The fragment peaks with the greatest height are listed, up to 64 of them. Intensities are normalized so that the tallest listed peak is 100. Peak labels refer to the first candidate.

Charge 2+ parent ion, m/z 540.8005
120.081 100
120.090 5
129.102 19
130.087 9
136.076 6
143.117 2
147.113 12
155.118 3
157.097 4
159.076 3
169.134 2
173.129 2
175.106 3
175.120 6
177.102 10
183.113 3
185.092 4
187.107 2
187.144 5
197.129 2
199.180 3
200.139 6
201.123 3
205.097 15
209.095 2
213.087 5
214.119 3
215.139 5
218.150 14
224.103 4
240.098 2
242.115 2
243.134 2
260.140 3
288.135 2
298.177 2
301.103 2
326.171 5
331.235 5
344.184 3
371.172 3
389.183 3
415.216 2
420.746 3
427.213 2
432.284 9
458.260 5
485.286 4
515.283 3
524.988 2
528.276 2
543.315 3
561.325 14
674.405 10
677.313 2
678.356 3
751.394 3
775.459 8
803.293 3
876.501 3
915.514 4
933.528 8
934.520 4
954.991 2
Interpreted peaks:
120.081,immonium F
129.102,y1-H2O
205.097,b2
218.150,y2
561.325,y5
147.113,y1
177.102,a2
674.405,y6
130.087,y1-NH3
432.284,y4
933.528,y9
775.459,y7
200.139,y2-H2O
458.260,y9-H2O(2+)
215.139,int. TI
326.171,int. TIE-H2O
331.235,y3
187.144,int. TI-CO
915.514,y9-H2O
344.184,int. TIE
201.123,y2-NH3
543.315,y5-H2O
159.076,int. GT
389.183,b4-H2O
876.501,y8
197.129,int. TI-H2O
243.134,int. IE
288.135,b3-H2O
Call: FGTTIETLAK
Match confidence: firm, 99%
Alternatives: nothing close
PTMs: none
Elemental formula: C49H81N11O16
Theoretical neutral mass: 1079.5863 Da
Mass error: +0.2 ppm
Bonds covered: 9 of 9
Measured neutral mass: 1079.586 Da

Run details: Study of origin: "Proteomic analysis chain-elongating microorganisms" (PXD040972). Cell pellets lysed by bead beating in TEAB/NaDOC/B-PER, TCA precipitation, reduction, alkylation, trypsin digestion, HLB SPE; nanoLC C18 (EASY-nLC 1200) with Q Exactive Plus Orbitrap, DDA top 10, label-free quantification. The sample: organism: Clostridium kluyveri-dominated enrichment culture; material: cell pellet; medium: mineral medium. Proteolysis was carried out with trypsin. Fragmented using HCD.